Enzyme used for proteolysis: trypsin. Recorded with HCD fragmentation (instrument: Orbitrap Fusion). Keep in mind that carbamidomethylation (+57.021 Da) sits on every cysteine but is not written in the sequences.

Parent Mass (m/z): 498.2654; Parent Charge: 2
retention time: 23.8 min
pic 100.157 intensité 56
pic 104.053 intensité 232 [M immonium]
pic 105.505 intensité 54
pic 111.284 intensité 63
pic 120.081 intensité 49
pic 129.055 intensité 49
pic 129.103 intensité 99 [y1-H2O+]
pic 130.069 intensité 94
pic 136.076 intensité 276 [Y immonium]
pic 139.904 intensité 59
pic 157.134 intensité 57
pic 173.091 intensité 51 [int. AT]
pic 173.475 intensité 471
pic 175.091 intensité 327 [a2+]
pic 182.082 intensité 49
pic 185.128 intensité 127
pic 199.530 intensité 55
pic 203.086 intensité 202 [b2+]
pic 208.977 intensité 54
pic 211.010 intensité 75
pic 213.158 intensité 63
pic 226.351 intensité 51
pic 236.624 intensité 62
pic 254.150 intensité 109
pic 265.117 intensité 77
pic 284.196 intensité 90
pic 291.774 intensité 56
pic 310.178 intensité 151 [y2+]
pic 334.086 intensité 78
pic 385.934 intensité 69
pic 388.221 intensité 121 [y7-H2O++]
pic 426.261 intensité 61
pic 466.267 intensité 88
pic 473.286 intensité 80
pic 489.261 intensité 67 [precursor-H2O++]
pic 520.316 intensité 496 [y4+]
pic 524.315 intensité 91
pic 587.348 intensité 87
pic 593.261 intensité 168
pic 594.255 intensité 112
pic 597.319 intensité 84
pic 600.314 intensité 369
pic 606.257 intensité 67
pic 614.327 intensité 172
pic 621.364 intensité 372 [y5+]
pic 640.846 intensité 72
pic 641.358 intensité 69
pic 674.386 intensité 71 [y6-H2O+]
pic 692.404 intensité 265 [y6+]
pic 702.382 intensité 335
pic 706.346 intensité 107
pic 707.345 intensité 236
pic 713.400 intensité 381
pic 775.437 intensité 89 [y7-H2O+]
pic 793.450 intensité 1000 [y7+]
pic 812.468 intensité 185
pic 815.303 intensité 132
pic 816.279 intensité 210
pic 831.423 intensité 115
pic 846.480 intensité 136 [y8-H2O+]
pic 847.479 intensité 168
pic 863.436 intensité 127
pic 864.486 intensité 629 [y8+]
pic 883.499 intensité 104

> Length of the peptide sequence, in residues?
Length: 9 residues.

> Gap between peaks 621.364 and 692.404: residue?
The peaks are 71.040 apart, matching alanine (A) with residue mass 71.037.

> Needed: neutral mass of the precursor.
It is 994.516 Da, since (m/z − 1.00728) × 2 gives that value.

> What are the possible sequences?
- MATATPIYK, 0.99

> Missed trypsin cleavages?
No.